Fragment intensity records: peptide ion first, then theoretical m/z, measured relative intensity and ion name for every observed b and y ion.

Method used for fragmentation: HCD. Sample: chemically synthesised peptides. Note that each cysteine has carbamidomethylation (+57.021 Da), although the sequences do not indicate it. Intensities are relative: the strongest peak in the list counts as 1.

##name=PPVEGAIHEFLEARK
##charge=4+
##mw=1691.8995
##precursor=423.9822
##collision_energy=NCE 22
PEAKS
- 187.629/0.03 [y3^2]
- 343.854/0.03 [y8^3]
- 374.251/0.02 [y3]
- 424.235/1.00 [y11^3]
- 446.748/0.02 [y7^2]
- 465.738/0.03 [b9^2]
- 503.294/0.02 [y4]
- 515.277/0.04 [y8^2]
- 516.272/0.01 [b14^3]
- 532.623/0.13 [y14^3]
- 539.272/0.05 [b10^2]
- 551.282/0.02 [b6]
- 595.814/0.02 [b11^2]
- 660.335/0.02 [b12^2]
- 700.370/0.02 [y12^2]

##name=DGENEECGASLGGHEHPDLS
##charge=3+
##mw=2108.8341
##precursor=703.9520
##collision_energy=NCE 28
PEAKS
- 106.050/0.11 [y1]
- 110.071/0.15 [immonium H]
- 173.056/0.46 [b2]
- 219.134/0.14 [y2]
- 302.098/0.52 [b3]
- 416.141/0.20 [b4]
- 431.214/0.59 [y4]
- 474.712/0.17 [y9^2]
- 531.254/0.06 [y10^2]
- 545.184/0.23 [b5]
- 574.770/0.20 [y11^2]
- 610.289/0.12 [y12^2]
- 638.799/0.75 [y13^2]
- 718.815/1.00 [y14^2]
- 783.336/1.00 [y15^2]
- 847.857/0.59 [y16^2]
- 904.879/0.92 [y17^2]
- 948.417/0.44 [y9]
- 969.400/0.12 [y18^2]
- 1002.903/0.11 [b19^2]
- 1061.501/0.14 [y10]
- 1148.533/0.12 [y11]

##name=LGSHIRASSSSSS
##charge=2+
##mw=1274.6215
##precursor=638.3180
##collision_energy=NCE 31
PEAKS
- 106.050/0.10 [y1]
- 171.113/0.11 [b2]
- 193.082/0.44 [y2]
- 395.204/0.41 [b4]
- 455.249/0.18 [b9^2]
- 498.765/0.24 [b10^2]
- 508.288/0.16 [b5]
- 509.749/0.72 [y10^2]
- 542.281/0.70 [b11^2]
- 553.265/0.45 [y11^2]
- 581.776/0.65 [y12^2]
- 585.797/0.68 [b12^2]
- 768.348/0.36 [y8]
- 881.432/1.00 [y9]
- 909.490/0.16 [b9]
- 996.522/0.22 [b10]
- 1083.554/0.42 [b11]

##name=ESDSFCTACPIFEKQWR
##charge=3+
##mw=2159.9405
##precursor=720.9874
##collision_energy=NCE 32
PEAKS
- 175.119/0.16 [y1]
- 217.082/0.06 [b2]
- 245.132/0.02 [y3^2]
- 361.198/0.08 [y2]
- 373.701/0.01 [y5^2]
- 419.141/0.05 [b4]
- 447.235/0.07 [y6^2]
- 489.257/0.14 [y3]
- 503.777/0.04 [y7^2]
- 552.303/0.48 [y8^2]
- 617.352/0.20 [y4]
- 632.319/0.41 [y9^2]
- 667.837/0.18 [y10^2]
- 718.361/0.33 [y11^2]
- 746.394/0.22 [y5]
- 798.377/0.55 [y12^2]
- 871.911/0.13 [y13^2]
- 893.463/0.43 [y6]
- 915.427/0.07 [y14^2]
- 972.940/0.07 [y15^2]
- 1006.547/0.10 [y7]
- 1016.456/0.02 [y16^2]
- 1103.600/1.00 [y8]
- 1263.630/0.23 [y9]
- 1334.667/0.14 [y10]
- 1435.715/0.05 [y11]

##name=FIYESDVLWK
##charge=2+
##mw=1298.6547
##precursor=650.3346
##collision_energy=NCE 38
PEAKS
- 147.113/0.24 [y1]
- 261.160/0.43 [b2]
- 333.192/1.00 [y2]
- 424.223/0.03 [b3]
- 446.276/0.43 [y3]
- 545.345/0.18 [y4]
- 660.372/0.05 [y5]
- 747.404/0.21 [y6]
- 876.446/0.15 [y7]
- 1039.510/0.25 [y8]
- 1152.594/0.02 [y9]

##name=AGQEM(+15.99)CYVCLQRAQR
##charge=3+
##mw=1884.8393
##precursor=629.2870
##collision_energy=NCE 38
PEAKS
- 129.066/0.29 [b2]
- 175.119/0.36 [y1]
- 257.124/0.13 [b3]
- 265.662/0.03 [y4^2]
- 329.691/0.06 [y5^2]
- 374.215/0.08 [y3]
- 386.167/0.04 [b4]
- 386.233/0.08 [y6^2]
- 466.248/0.39 [y7^2]
- 515.782/0.62 [y8^2]
- 597.314/0.74 [y9^2]
- 677.329/1.00 [y10^2]
- 750.847/0.17 [y11^2]
- 815.368/0.11 [y12^2]